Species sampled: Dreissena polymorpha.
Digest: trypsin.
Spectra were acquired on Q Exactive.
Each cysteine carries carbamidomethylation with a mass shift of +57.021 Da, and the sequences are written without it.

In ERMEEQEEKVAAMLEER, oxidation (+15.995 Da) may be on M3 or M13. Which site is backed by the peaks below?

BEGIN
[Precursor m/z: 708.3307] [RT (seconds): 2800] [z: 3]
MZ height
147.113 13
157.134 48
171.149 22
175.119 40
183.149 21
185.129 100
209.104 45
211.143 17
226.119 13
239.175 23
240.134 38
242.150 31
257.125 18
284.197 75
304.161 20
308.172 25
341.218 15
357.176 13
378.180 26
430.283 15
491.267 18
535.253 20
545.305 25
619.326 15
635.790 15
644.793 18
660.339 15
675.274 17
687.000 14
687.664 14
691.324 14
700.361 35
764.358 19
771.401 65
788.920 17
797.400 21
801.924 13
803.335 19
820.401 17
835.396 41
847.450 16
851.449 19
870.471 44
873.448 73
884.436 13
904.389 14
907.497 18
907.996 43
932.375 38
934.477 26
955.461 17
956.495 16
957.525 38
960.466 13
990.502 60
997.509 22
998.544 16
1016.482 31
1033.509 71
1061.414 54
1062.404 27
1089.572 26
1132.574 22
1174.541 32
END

Modification at M13 explains y7 at 835.396, b7 at 932.375 and b8 at 1061.414; modification at M3 does not. The site turns out to be M13: ERMEEQEEKVAAM[+15.9949]LEER.

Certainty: very high, 99%
Peak annotations: 175.119 (y1) | 304.161 (y2) | 635.790 (b10-H2O^2+) | 644.793 (b10^2+) | 675.274 (b5) | 687.000 (p-CH4SO^3+) | 700.361 (y6-CH4SO) | 764.358 (y6) | 771.401 (y7-CH4SO) | 803.335 (b6) | 835.396 (y7) | 870.471 (y8-CH4SO) | 932.375 (b7) | 1061.414 (b8)